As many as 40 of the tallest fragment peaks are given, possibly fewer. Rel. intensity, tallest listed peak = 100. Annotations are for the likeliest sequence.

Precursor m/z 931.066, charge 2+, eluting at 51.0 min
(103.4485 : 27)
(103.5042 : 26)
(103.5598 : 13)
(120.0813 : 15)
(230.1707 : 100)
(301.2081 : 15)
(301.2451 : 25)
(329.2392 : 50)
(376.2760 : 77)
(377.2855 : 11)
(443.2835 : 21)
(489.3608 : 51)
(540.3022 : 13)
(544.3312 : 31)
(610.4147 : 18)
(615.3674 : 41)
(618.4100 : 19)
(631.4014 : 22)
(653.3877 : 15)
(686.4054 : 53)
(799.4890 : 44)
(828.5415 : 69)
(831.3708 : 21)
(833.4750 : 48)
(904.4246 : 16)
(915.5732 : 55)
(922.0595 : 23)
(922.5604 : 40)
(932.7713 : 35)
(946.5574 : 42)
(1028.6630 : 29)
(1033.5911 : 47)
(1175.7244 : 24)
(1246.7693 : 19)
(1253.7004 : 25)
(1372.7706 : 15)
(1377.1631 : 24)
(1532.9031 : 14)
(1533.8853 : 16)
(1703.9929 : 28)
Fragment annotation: imm F at 120.0813 | cleaved tag at 230.1707 | a1 at 301.2451 | b1 at 329.2392 | y1 at 376.2760 | b2 at 443.2835 | y2 at 489.3608 | b3 at 544.3312 | b4 at 615.3674 | y3 at 618.4100 | b5 at 686.4054 | y5 at 828.5415 | b6 at 833.4750 | y6 at 915.5732 | precursor-H2O 2+ at 922.0595 | precursor-NH3 2+ at 922.5604 | b7 at 946.5574 | y7 at 1028.6630 | b8 at 1033.5911 | y8 at 1175.7244 | y9 at 1246.7693 | b11 at 1372.7706 | y12 at 1532.9031
Leading candidate: [TMT6plex]-VNTAAFLSPLELK[TMT6plex] (prob. 99%)
PTMs: a TMT 6/10/11-plex tag on the N-terminus and a TMT 6/10/11-plex tag on K13; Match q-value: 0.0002; Source protein: CD2-associated protein (Cd2ap, F1LRS8); Residues: 556-568; Species: Rattus norvegicus; Residues whose order the peaks leave open: P9-L10

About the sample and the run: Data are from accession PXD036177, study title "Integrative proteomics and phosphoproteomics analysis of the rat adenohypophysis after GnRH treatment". The sample originates from Rattus norvegicus. Recorded for this sample: material: adenohypophysis; multiplexed conditions: negative control and GnRH (gonadorelin) treated. Digestion was done with trypsin. The instrument was Q Exactive HF, and the fragmentation method was HCD.